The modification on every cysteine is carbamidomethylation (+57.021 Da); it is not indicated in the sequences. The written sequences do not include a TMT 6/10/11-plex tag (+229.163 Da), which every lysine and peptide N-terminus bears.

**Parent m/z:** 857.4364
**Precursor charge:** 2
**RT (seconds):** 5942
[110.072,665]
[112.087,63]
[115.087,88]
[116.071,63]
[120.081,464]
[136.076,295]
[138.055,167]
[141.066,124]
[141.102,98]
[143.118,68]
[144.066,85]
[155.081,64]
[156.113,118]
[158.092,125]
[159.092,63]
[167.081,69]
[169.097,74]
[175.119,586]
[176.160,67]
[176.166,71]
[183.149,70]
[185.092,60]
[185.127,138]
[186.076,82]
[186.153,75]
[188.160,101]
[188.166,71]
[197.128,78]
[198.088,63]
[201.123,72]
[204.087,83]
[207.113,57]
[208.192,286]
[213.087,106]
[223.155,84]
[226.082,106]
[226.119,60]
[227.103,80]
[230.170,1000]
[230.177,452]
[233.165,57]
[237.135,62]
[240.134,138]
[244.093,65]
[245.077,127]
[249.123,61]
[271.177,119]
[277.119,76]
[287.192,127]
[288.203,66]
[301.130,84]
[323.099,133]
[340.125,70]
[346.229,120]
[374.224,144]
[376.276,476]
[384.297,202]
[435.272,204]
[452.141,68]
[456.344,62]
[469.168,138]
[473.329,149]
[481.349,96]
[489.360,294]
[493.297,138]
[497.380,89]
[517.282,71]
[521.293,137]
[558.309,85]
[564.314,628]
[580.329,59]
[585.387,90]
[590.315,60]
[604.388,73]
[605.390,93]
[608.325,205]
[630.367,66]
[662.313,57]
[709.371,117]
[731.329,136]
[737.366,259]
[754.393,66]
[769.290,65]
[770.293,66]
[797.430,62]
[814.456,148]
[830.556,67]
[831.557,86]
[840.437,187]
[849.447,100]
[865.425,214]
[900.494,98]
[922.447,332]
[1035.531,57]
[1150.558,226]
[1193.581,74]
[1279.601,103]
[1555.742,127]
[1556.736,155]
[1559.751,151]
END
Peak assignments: 175.119 y1+ +R, 288.203 y2+ +L, 435.272 y3+ +F, 564.314 y4+ +E, 849.447 y7+ +GIN(+0.98), 1193.581 y10+ +SEQ, 287.192 b1+ +G, 374.224 b2+ +S, 521.293 b3+ +F, 608.325 b4+ +S, 737.366 b5+ +E, 865.425 b6+ +Q, 922.447 b7+ +G, 1035.531 b8+ +I, 1150.558 b9+ +N(+0.98), 1279.601 b10+ +E, 158.092 y1-NH3+, 271.177 y2-NH3+, 662.313 y5-NH3+, 590.315 b4-H2O+, 346.229 a2+, 493.297 a3+, 580.329 a4+, 709.371 a5+, 112.087 Imm-R-NH3, 120.081 Imm-F, 230.170 intact tag
ID: GSFSEQGIN(+0.98)EFLR
P(correct): 99%
Mods: deamidation on N9 | Molecular formula: C73[13C]4H117N18[15N]O25 | Theoretical neutral mass: 1712.8573 Da | Mass error: +0.6 ppm | Explained intensity: 40% | Protein match: Protein disulfide-isomerase A6 (PDIA6, Q15084) | Observed mass: 1712.858 Da | Order taken from the database: none

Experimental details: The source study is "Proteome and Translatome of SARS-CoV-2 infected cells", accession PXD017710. This one is from Homo sapiens. The proteins underwent trypsin digestion. Instrument: Q Exactive HF, HCD.